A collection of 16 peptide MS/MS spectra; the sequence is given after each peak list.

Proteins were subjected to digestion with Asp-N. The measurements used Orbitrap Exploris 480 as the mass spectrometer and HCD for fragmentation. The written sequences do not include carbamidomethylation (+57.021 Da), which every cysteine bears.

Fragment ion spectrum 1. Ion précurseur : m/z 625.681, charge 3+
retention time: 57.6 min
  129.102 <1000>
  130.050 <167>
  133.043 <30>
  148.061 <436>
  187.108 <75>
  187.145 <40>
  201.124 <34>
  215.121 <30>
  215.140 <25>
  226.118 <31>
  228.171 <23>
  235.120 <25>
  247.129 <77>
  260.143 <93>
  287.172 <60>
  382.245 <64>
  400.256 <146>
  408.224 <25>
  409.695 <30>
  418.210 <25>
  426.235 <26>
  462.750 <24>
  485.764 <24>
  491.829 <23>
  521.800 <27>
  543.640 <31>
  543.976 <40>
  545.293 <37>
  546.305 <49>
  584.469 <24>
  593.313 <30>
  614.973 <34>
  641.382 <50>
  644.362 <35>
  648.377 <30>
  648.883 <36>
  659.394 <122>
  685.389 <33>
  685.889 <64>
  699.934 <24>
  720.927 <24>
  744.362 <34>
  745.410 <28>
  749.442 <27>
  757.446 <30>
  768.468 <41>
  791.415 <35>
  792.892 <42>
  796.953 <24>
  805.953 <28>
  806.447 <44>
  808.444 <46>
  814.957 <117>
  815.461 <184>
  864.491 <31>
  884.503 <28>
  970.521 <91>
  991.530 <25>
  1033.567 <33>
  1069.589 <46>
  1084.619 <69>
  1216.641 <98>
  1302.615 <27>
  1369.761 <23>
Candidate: MKSAKLPQTVKTLSDVE - very high
PTMs: none; Matched intensity: 47%; Bonds covered: 9 of 16
Peak identities: 148.06 = y1 +E; 247.13 = y2 +V; 791.42 = y7; 991.53 = y9 +TV; 1216.64 = y11 +PQ; 808.44 = y15 2+; 260.14 = b2 +MK; 418.21 = b4 +SA; 546.31 = b5 +K; 659.39 = b6 +L; 884.50 = b8 +PQ; 1084.62 = b10 +TV; 757.45 = b14 2+; 814.96 = b15 2+ +D; 864.49 = b16 2+ +V; 130.05 = y1-H2O; 641.38 = b6-H2O; 648.38 = b12-H2O 2+; 805.95 = b15-H2O 2+; 806.45 = b15-NH3 2+; 287.17 = internal KSA; 400.26 = internal SAKL; 426.24 = internal PQTV; 648.88 = b12-H2O 2+ isotope; 815.46 = b15 2+ isotope

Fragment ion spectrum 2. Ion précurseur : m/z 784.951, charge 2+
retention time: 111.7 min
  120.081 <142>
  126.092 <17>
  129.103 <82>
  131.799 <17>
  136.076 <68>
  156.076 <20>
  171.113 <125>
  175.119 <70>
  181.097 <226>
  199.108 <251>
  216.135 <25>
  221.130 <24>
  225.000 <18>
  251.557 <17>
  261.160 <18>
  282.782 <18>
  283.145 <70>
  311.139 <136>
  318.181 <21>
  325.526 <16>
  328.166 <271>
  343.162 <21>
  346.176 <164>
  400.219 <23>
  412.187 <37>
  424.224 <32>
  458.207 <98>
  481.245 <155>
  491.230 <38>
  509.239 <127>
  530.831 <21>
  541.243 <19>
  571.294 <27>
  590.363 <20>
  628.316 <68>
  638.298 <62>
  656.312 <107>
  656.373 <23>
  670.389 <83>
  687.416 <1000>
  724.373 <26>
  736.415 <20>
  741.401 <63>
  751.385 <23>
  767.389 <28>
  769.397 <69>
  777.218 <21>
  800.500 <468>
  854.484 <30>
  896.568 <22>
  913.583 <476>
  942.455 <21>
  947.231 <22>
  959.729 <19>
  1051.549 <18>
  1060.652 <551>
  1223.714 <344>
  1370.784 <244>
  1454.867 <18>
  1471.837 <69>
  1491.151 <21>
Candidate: PTFYFLLPSSKIR - high
PTMs: none; Matched intensity: 92%; Bonds covered: 9 of 12
Peak identities: 175.12 = y1 +R; 590.36 = y5; 687.42 = y6 +P; 800.50 = y7 +L; 913.58 = y8 +L; 1060.65 = y9 +F; 530.83 = y9 2+; 1223.71 = y10 +Y; 1370.78 = y11 +F; 1471.84 = y12 +T; 736.42 = y12 2+; 199.11 = b2 +PT; 346.18 = b3 +F; 509.24 = b4 +Y; 656.31 = b5 +F; 769.40 = b6 +L; 670.39 = y6-NH3; 181.10 = b2-H2O; 328.17 = b3-H2O; 491.23 = b4-H2O; 638.30 = b5-H2O; 751.39 = b6-H2O; 171.11 = a2; 318.18 = a3; 481.25 = a4; 628.32 = a5; 741.40 = a6; 216.14 = internal SK; 261.16 = internal FL; 283.15 = internal FY-CO; 311.14 = internal FY; 400.22 = internal PSSK; 412.19 = internal TFY; 424.22 = internal YFL; 458.21 = internal FYF; 571.29 = internal FYFL; 120.08 = immonium F; 136.08 = immonium Y

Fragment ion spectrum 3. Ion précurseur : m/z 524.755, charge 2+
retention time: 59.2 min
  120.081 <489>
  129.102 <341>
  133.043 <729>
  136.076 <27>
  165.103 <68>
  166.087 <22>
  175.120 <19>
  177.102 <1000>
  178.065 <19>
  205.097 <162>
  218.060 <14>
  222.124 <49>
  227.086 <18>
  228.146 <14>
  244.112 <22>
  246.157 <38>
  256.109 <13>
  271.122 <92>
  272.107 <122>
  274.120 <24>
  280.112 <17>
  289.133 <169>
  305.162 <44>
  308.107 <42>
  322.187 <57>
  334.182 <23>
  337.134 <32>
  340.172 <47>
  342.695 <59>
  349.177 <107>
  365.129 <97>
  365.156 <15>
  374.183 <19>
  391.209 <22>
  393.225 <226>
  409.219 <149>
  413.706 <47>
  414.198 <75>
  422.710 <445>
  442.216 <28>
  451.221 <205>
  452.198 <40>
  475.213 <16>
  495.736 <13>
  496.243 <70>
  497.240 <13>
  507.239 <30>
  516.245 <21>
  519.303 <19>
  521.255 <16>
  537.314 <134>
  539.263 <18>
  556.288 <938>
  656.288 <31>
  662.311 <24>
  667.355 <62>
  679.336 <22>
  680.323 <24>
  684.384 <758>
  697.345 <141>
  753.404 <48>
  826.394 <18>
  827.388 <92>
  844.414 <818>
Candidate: GFCKYARF - very high
PTMs: only the fixed ones; Matched intensity: 78%; Bonds covered: 7 of 7
Peak identities: 166.09 = y1 +F; 322.19 = y2 +R; 393.23 = y3 +A; 556.29 = y4 +Y; 684.38 = y5 +K; 342.70 = y5 2+; 844.41 = y6 +C; 422.71 = y6 2+; 496.24 = y7 2+ +F; 205.10 = b2 +GF; 365.13 = b3 +C; 656.29 = b5 +KY; 442.22 = b7 2+ +AR; 305.16 = y2-NH3; 539.26 = y4-NH3; 667.36 = y5-NH3; 334.18 = y5-NH3 2+; 827.39 = y6-NH3; 414.20 = y6-NH3 2+; 475.21 = b4-H2O; 177.10 = a2; 337.13 = a3; 516.25 = p-NH3 2+; 228.15 = internal AR; 280.11 = internal FC-CO; 289.13 = internal CK; 308.11 = internal FC; 391.21 = internal YAR; 452.20 = internal CKY; 519.30 = internal KYAR; 120.08 = immonium F; 133.04 = immonium C(cam); 136.08 = immonium Y

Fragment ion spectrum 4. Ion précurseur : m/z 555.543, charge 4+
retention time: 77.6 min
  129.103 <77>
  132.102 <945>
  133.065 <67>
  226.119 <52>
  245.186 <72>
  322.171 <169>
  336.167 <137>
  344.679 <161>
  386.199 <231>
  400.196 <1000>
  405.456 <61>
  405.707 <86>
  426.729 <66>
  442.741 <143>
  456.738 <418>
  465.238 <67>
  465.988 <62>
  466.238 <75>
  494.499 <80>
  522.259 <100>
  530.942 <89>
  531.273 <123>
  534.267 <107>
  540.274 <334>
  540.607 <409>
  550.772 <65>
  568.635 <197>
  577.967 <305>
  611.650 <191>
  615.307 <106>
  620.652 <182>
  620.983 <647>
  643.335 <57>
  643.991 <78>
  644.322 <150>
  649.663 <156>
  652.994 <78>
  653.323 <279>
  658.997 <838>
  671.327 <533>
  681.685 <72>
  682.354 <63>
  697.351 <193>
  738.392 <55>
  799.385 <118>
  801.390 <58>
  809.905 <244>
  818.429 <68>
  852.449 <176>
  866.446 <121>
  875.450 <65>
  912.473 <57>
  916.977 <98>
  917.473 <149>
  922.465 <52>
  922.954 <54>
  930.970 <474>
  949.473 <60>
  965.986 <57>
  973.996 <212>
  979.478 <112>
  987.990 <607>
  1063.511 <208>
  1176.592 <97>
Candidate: DRVYHQLMGHRPQLENLL - very high
PTMs: none; Matched intensity: 67%; Bonds covered: 12 of 17
Peak identities: 132.10 = y1 +L; 245.19 = y2 +L; 534.27 = b4; 671.33 = b5 +H; 336.17 = b5 2+; 799.39 = b6 +Q; 400.20 = b6 2+; 912.47 = b7 +L; 456.74 = b7 2+; 522.26 = b8 2+ +M; 550.77 = b9 2+ +G; 697.35 = b11 2+ +HR; 465.24 = b11 3+; 809.91 = b13 2+ +PQ; 540.27 = b13 3+; 866.45 = b14 2+ +L; 577.97 = b14 3+; 930.97 = b15 2+ +E; 620.98 = b15 3+; 987.99 = b16 2+ +N; 659.00 = b16 3+; 653.32 = b5-H2O; 801.39 = b13-NH3 2+; 922.47 = b15-NH3 2+; 979.48 = b16-NH3 2+; 643.34 = a5; 226.12 = internal PQ; 540.61 = b13 3+ isotope

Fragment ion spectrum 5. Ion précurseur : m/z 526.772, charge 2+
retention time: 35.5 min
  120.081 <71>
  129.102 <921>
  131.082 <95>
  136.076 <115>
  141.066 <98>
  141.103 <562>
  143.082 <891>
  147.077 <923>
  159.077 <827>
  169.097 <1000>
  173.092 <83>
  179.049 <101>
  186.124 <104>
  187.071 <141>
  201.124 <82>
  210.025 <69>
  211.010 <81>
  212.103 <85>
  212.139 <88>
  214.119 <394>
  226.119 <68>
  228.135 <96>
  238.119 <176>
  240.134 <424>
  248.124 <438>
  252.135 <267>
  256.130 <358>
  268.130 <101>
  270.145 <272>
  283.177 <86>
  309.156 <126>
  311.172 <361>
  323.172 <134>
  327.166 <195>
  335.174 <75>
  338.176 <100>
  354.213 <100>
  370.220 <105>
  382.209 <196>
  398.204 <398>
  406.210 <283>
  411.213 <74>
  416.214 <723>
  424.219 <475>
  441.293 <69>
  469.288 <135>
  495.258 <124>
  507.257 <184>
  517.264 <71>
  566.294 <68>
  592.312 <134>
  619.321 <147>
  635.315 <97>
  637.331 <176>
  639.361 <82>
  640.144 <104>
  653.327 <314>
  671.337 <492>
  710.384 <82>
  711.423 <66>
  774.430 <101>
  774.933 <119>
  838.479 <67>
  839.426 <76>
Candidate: AAAPAPGTPATGA - very high
PTMs: none; Matched intensity: 55%; Bonds covered: 8 of 12
Peak identities: 147.08 = y2 +GA; 248.12 = y3 +T; 416.21 = y5 +PA; 517.26 = y6 +T; 671.34 = y8 +PG; 839.43 = y10 +PA; 143.08 = b2 +AA; 214.12 = b3 +A; 311.17 = b4 +P; 382.21 = b5 +A; 637.33 = b8 +PGT; 398.20 = y5-H2O; 653.33 = y8-H2O; 619.32 = b8-H2O; 186.12 = a3; 283.18 = a4; 354.21 = a5; 226.12 = internal APG; 238.12 = internal PGT-H2O; 240.13 = internal AAP; 252.14 = internal TPA-H2O; 256.13 = internal PGT; 270.15 = internal TPA; 323.17 = internal PAPG; 327.17 = internal APGT; 424.22 = internal PAPGT

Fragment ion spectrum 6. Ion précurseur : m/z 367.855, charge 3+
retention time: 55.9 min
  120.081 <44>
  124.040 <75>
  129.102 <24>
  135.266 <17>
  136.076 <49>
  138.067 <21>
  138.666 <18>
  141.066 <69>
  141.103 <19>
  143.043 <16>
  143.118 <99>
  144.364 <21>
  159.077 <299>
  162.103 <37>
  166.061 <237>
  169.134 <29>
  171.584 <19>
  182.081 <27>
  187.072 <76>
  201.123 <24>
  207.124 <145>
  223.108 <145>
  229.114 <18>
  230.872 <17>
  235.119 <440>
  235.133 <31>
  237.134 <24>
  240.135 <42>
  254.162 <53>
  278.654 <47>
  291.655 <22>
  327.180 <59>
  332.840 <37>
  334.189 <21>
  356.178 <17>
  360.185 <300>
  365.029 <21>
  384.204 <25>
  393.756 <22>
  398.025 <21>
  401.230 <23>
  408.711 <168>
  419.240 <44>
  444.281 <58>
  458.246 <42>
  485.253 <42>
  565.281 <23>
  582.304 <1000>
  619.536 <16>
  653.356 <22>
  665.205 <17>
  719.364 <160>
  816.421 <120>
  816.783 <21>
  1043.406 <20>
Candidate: DAVPHPRFY - very high
PTMs: none; Matched intensity: 68%; Bonds covered: 6 of 8
Peak identities: 182.08 = y1 +Y; 485.25 = y3 +RF; 582.30 = y4 +P; 291.66 = y4 2+; 719.36 = y5 +H; 360.19 = y5 2+; 816.42 = y6 +P; 408.71 = y6 2+; 458.25 = y7 2+ +V; 187.07 = b2 +DA; 565.28 = y4-NH3; 159.08 = a2; 207.12 = internal PH-CO; 235.12 = internal PH; 254.16 = internal PR; 334.19 = internal VPH; 401.23 = internal PRF; 120.08 = immonium F; 136.08 = immonium Y

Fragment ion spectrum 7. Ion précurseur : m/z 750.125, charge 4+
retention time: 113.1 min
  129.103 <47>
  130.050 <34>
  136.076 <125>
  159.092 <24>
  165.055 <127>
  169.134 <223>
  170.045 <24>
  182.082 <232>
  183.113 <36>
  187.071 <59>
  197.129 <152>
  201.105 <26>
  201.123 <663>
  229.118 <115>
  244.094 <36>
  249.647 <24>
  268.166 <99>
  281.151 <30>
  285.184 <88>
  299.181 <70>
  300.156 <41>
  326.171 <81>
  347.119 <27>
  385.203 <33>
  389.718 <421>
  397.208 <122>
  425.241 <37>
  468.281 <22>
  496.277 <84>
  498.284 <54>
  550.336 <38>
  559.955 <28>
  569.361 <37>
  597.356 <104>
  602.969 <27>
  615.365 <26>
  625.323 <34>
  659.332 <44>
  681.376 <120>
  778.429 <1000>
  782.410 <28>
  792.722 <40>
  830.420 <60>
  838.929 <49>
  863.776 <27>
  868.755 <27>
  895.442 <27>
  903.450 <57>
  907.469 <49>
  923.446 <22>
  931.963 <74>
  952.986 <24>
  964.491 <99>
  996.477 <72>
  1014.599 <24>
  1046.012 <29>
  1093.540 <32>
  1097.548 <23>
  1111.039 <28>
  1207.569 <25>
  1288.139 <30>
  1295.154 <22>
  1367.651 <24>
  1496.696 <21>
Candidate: DLPVAEVYKKVWCTTNEGEPMRIVY - very high
PTMs: only the fixed ones; Matched intensity: 77%; Bonds covered: 15 of 24
Peak identities: 182.08 = y1 +Y; 281.15 = y2 +V; 550.34 = y4 +RI; 681.38 = y5 +M; 778.43 = y6 +P; 389.72 = y6 2+; 907.47 = y7 +E; 964.49 = y8 +G; 1093.54 = y9 +E; 1207.57 = y10 +N; 229.12 = b2 +DL; 326.17 = b3 +P; 425.24 = b4 +V; 496.28 = b5 +A; 625.32 = b6 +E; 952.99 = b16 2+; 1046.01 = b18 2+ +EG; 868.76 = b22 3+; 201.12 = a2; 468.28 = a5; 169.13 = internal PV-CO; 187.07 = internal EG; 197.13 = internal PV; 244.09 = internal NE; 268.17 = internal PVA; 300.16 = internal VAE; 347.12 = internal WC; 385.20 = internal PMR; 397.21 = internal PVAE; 498.28 = internal PMRI; 597.36 = internal PMRIV; 136.08 = immonium Y; 159.09 = immonium W

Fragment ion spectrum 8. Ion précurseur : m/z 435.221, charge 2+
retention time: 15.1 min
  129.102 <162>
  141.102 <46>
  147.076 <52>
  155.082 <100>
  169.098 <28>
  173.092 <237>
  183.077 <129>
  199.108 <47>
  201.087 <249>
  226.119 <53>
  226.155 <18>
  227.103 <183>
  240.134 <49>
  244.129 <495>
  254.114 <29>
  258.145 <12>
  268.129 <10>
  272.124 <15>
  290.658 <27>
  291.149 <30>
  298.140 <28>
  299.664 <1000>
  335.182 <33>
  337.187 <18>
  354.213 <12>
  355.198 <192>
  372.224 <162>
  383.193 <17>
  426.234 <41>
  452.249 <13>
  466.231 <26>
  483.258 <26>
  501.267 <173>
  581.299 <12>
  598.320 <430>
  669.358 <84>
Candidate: EAAPEKPQ - very high
PTMs: none; Matched intensity: 91%; Bonds covered: 6 of 7
Peak identities: 147.08 = y1 +Q; 244.13 = y2 +P; 372.22 = y3 +K; 501.27 = y4 +E; 598.32 = y5 +P; 299.66 = y5 2+; 669.36 = y6 +A; 335.18 = y6 2+; 201.09 = b2 +EA; 272.12 = b3 +A; 226.12 = y2-H2O; 227.10 = y2-NH3; 354.21 = y3-H2O; 355.20 = y3-NH3; 483.26 = y4-H2O; 581.30 = y5-NH3; 290.66 = y5-H2O 2+; 291.15 = y5-NH3 2+; 183.08 = b2-H2O; 254.11 = b3-H2O; 173.09 = a2; 141.10 = internal AP-CO; 169.10 = internal AP; 226.16 = internal KP; 240.13 = internal AAP; 258.15 = internal EK; 298.14 = internal APE; 426.23 = internal APEK; 452.25 = internal PEKP

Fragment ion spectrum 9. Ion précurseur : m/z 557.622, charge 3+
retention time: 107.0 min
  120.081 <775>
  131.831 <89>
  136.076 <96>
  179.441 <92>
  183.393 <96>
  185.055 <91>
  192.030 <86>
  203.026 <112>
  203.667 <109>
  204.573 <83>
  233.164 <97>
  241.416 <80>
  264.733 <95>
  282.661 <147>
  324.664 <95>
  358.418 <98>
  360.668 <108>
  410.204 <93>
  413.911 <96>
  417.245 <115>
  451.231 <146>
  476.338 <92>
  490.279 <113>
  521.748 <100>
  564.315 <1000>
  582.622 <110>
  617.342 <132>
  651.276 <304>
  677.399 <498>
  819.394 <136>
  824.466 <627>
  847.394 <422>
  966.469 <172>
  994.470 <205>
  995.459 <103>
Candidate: DDYRTPVFIFERL - high
PTMs: none; Matched intensity: 64%; Bonds covered: 5 of 12
Peak identities: 417.25 = y3 +ERL; 564.32 = y4 +F; 282.66 = y4 2+; 677.40 = y5 +I; 824.47 = y6 +F; 651.28 = b5; 847.39 = b7 +PV; 994.47 = b8 +F; 966.47 = a8; 120.08 = immonium F; 136.08 = immonium Y

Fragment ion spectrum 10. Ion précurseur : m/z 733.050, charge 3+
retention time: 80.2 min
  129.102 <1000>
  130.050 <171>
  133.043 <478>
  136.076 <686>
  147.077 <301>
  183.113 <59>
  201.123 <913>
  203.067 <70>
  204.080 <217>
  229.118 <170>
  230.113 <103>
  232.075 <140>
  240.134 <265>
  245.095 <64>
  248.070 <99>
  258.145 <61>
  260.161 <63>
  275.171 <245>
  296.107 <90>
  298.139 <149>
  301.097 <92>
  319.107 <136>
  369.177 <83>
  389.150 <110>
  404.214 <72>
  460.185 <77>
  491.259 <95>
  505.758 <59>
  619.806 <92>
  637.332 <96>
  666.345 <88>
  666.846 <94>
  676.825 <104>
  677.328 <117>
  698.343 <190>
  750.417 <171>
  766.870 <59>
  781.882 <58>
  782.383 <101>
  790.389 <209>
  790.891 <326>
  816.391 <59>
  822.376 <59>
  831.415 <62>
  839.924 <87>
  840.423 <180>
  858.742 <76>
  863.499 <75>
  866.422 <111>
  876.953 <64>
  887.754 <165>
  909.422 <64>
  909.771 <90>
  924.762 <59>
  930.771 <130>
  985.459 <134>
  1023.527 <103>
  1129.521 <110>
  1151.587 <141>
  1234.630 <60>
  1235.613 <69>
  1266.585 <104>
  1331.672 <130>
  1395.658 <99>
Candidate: DSLKSLNNHLDDLNVLEKQ via the M+2 peak - high
PTMs: none; Matched intensity: 23%; Bonds covered: 7 of 18
Peak identities: 147.08 = y1 +Q; 275.17 = y2 +K; 404.21 = y3 +E; 203.07 = b2 +DS; 676.83 = b12 2+; 790.39 = b14 2+ +LN; 839.92 = b15 2+ +V; 130.05 = y1-NH3; 258.15 = y2-NH3; 298.14 = b3-H2O; 781.88 = b14-NH3 2+; 831.42 = b15-NH3 2+; 677.33 = b12 2+ isotope; 782.38 = b14-NH3 2+ isotope; 790.89 = b14 2+ isotope; 840.42 = b15 2+ isotope

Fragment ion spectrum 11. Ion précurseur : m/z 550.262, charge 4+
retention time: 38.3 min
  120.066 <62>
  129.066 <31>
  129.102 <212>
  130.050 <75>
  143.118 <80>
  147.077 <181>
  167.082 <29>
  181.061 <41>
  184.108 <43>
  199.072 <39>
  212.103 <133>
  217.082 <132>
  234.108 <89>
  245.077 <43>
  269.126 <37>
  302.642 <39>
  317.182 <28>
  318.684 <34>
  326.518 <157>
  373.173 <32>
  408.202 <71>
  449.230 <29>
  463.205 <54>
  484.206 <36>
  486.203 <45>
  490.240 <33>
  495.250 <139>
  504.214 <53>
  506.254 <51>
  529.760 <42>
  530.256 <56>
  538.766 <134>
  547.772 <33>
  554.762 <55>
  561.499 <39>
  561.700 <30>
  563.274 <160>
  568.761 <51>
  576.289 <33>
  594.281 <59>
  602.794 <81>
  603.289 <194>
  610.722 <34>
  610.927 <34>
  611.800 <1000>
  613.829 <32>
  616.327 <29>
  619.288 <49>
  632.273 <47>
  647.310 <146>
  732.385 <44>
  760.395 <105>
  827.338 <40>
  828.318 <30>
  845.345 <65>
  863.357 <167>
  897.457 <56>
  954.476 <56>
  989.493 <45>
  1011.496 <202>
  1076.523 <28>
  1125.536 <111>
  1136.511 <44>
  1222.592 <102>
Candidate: DEKMQSSGIPNGGHIRQESQ - very high
PTMs: none; Matched intensity: 67%; Bonds covered: 14 of 19
Peak identities: 147.08 = y1 +Q; 234.11 = y2 +S; 647.31 = y5 +RQE; 760.40 = y6 +I; 897.46 = y7 +H; 449.23 = y7 2+; 954.48 = y8 +G; 1011.50 = y9 +G; 506.25 = y9 2+; 1125.54 = y10 +N; 563.27 = y10 2+; 1222.59 = y11 +P; 611.80 = y11 2+; 408.20 = y11 3+; 245.08 = b2 +DE; 373.17 = b3 +K; 504.21 = b4 +M; 632.27 = b5 +Q; 863.36 = b8 +SSG; 129.07 = y1-H2O; 130.05 = y1-NH3; 554.76 = y10-NH3 2+; 602.79 = y11-H2O 2+; 603.29 = y11-NH3 2+; 486.20 = b4-H2O; 845.35 = b8-H2O; 217.08 = a2; 184.11 = internal PN-CO; 212.10 = internal PN; 269.13 = internal PNG; 463.21 = internal PNGGH; 576.29 = internal PNGGHI

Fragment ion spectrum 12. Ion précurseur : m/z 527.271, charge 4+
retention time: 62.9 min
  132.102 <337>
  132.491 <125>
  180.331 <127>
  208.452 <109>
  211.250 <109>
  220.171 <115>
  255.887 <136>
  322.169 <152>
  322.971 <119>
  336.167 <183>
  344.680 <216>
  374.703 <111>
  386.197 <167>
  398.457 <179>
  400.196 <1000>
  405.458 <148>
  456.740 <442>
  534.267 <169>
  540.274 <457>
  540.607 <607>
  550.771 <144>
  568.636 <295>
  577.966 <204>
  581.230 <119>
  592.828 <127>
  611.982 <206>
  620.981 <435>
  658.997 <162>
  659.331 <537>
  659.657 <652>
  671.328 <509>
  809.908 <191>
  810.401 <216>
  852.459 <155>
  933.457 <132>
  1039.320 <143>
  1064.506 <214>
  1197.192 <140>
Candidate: DRVYHQLMGHRPQLENL - very high
PTMs: none; Matched intensity: 52%; Bonds covered: 9 of 16
Peak identities: 132.10 = y1 +L; 534.27 = b4; 671.33 = b5 +H; 336.17 = b5 2+; 400.20 = b6 2+ +Q; 456.74 = b7 2+ +L; 550.77 = b9 2+ +MG; 809.91 = b13 2+; 540.27 = b13 3+; 577.97 = b14 3+ +L; 620.98 = b15 3+ +E; 659.00 = b16 3+ +N; 852.46 = y7-NH3; 540.61 = b13 3+ isotope

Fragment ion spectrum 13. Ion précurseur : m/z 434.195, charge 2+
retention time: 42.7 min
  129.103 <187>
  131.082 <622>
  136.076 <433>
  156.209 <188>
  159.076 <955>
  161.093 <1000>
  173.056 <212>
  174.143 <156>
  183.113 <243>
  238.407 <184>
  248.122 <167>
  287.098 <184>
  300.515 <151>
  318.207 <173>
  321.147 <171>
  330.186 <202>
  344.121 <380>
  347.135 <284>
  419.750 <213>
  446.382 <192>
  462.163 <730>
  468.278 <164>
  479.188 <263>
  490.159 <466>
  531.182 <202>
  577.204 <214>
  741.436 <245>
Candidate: DGNGYISAA - very high
PTMs: none; Matched intensity: 33%; Bonds covered: 5 of 8
Peak identities: 161.09 = y2 +AA; 248.12 = y3 +S; 173.06 = b2 +DG; 287.10 = b3 +N; 344.12 = b4 +G; 490.16 = b5-NH3; 136.08 = immonium Y

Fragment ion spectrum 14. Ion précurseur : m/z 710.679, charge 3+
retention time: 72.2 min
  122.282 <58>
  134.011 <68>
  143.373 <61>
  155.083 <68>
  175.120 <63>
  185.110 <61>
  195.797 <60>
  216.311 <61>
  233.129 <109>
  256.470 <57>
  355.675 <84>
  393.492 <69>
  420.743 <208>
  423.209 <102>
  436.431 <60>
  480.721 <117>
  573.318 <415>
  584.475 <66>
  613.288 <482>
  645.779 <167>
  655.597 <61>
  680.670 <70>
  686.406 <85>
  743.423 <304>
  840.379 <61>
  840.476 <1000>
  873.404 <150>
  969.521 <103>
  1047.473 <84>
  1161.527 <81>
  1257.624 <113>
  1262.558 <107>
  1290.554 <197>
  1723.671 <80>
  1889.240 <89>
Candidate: GRMPGNPYSSNEPGIGPLMR - very high
PTMs: none; Matched intensity: 75%; Bonds covered: 11 of 19
Peak identities: 175.12 = y1 +R; 573.32 = y5; 686.41 = y6 +I; 743.42 = y7 +G; 840.48 = y8 +P; 420.74 = y8 2+; 969.52 = y9 +E; 1257.62 = y12 +SSN; 613.29 = b6; 355.68 = b7 2+ +P; 873.40 = b8 +Y; 480.72 = b9 2+ +S; 1047.47 = b10 +S; 1290.55 = b12 +NE; 645.78 = b12 2+; 1262.56 = a12; 155.08 = internal PG

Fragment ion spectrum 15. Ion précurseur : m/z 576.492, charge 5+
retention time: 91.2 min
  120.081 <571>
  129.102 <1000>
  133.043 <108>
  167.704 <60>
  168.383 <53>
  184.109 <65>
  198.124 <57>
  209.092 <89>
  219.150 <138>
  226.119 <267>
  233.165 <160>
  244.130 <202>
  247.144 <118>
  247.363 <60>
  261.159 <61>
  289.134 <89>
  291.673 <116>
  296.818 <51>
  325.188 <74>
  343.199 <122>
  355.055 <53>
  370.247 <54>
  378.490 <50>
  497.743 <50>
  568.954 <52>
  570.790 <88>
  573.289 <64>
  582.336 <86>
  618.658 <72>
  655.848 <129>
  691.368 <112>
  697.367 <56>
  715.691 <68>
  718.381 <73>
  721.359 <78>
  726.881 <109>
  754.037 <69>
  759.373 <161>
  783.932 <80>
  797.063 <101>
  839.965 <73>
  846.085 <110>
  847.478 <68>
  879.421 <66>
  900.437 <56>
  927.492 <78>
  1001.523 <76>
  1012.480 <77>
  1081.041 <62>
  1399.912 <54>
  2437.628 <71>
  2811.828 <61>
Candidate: DKVFLDCFCKIAAGIKNNSN(+0.98)GHQLK - very high
PTMs: deamidation on N20; Matched intensity: 76%; Bonds covered: 14 of 24
Peak identities: 582.34 = y5; 291.67 = y5 2+; 697.37 = y6 +N(+0.98); 1012.48 = y9 +NNS; 570.79 = y10 2+ +K; 655.85 = y12 2+ +GI; 691.37 = y13 2+ +A; 726.88 = y14 2+ +A; 847.48 = y16 2+ +KI; 927.49 = y17 2+ +C; 618.66 = y17 3+; 1081.04 = y19 2+ +CF; 759.37 = y20 3+ +D; 797.06 = y21 3+ +L; 846.09 = y22 3+ +F; 244.13 = b2 +DK; 343.20 = b3 +V; 718.38 = b6 +FLD; 129.10 = y1-H2O; 370.25 = y3-H2O; 497.74 = y9-H2O 2+; 226.12 = b2-H2O; 325.19 = b3-H2O; 219.15 = internal VF-CO; 233.17 = internal FL-CO; 247.14 = internal VF; 261.16 = internal FL; 289.13 = internal CK; 120.08 = immonium F; 133.04 = immonium C(cam)

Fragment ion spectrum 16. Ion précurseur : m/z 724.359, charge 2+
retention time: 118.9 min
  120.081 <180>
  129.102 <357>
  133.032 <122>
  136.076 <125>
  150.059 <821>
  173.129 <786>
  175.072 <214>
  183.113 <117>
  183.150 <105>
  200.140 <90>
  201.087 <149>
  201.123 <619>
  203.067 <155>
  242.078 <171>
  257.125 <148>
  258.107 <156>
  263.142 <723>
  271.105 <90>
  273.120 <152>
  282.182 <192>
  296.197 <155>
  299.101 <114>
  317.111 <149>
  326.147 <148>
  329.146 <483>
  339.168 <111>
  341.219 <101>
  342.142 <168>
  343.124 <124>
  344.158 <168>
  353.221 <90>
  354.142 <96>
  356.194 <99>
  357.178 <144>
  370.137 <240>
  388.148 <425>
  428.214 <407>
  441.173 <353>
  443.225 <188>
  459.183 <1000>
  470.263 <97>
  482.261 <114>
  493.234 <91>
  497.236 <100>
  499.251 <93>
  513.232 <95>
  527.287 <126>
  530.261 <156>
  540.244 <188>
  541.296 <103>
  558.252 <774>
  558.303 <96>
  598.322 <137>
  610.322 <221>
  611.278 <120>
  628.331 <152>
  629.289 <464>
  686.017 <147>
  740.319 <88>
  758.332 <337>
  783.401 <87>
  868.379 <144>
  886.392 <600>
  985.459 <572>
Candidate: DSGGAAVAEQVLSIM - very high
PTMs: none; Matched intensity: 74%; Bonds covered: 11 of 14
Peak identities: 150.06 = y1 +M; 263.14 = y2 +I; 203.07 = b2 +DS; 317.11 = b4 +GG; 388.15 = b5 +A; 459.18 = b6 +A; 558.25 = b7 +V; 629.29 = b8 +A; 758.33 = b9 +E; 886.39 = b10 +Q; 985.46 = b11 +V; 242.08 = b3-H2O; 299.10 = b4-H2O; 370.14 = b5-H2O; 441.17 = b6-H2O; 540.24 = b7-H2O; 611.28 = b8-H2O; 740.32 = b9-H2O; 868.38 = b10-H2O; 175.07 = a2; 530.26 = a7; 173.13 = internal LS-CO; 183.11 = internal LS-H2O; 201.09 = internal AE; 201.12 = internal LS; 257.13 = internal GGAA; 258.11 = internal EQ; 273.12 = internal SGGA; 329.15 = internal AEQ; 339.17 = internal EQV-H2O; 341.22 = internal QVL; 357.18 = internal EQV; 428.21 = internal VAEQ; 470.26 = internal EQVL